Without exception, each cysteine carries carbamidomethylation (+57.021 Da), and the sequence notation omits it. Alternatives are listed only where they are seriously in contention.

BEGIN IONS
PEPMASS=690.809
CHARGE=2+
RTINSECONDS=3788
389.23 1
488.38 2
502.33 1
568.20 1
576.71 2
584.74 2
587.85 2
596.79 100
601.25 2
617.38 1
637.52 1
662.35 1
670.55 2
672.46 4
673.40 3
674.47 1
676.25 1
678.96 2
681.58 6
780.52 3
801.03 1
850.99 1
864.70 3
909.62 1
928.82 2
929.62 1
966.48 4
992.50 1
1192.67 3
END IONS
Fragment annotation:
mz,ion
502.33,y_5
780.52,y_7
966.48,y_9
1192.67,y_11
596.79,y_11 2+
992.50,b_9
587.85,y_11-H2O 2+
Candidate: GMPEGEYDLGGQK
Confidence: near certain
Mods: none; Intensity explained: 74%; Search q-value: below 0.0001; Protein match: N-acetylglucosamine-6-phosphate deacetylase (nagA, A0A0H3K7G5); Protein positions: 290-302; Taxon: Staphylococcus aureus; Neutral mass: 1379.603 Da

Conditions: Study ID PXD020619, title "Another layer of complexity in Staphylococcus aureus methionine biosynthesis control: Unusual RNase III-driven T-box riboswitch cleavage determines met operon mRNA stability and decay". This sample is of Staphylococcus aureus subsp. aureus str. Newman origin. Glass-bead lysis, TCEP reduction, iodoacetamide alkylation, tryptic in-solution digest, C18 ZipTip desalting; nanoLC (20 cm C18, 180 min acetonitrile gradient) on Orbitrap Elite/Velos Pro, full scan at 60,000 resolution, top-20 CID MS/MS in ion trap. Peptides were produced with trypsin as the protease. MS/MS fragmentation: CID. Expect fragment mass errors of up to 0.5 m/z.